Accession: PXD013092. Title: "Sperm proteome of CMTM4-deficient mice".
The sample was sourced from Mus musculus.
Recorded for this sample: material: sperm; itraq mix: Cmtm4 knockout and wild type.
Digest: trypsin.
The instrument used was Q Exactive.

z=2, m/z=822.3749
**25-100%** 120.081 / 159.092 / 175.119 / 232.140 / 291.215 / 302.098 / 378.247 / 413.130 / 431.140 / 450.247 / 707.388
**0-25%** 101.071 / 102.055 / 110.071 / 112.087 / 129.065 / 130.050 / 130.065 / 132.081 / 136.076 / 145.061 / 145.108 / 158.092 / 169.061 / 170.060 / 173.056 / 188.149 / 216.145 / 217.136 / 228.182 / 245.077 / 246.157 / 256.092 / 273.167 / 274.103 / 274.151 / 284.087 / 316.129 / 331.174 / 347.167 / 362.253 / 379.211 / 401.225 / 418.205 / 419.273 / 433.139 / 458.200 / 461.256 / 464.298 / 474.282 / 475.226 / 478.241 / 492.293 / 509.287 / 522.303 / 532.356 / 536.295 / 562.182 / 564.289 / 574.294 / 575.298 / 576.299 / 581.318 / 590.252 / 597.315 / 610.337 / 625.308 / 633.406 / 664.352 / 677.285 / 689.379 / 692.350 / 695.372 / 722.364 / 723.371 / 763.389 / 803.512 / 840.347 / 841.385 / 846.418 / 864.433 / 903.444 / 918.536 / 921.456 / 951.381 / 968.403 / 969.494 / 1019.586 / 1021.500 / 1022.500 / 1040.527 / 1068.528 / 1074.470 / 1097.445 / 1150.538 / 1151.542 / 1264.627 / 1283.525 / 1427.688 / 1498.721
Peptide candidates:
1. [+42.0106]-SGDEMIFDPTMSK[+144.1021] (0.99)
Modified residues: acetylation on the N-terminus and an iTRAQ 4-plex tag on K13 | Precursor mass error: +0.7 ppm | Backbone bonds with an ion: 9 of 12 | Species: Mus musculus
Peak identities: a1 (102.06) | immonium F (120.08) | b1 (130.05) | cleaved tag (145.11) | b2-H2O (169.06) | a3 (274.10) | b3-H2O (284.09) | y1 (291.22) | b3 (302.10) | y2 (378.25) | b4-H2O (413.13) | b4 (431.14) | internal-GDEM (433.14) | y3 (509.29) | b5 (562.18) | y4 (610.34) | y5-H2O (689.38) | y5 (707.39)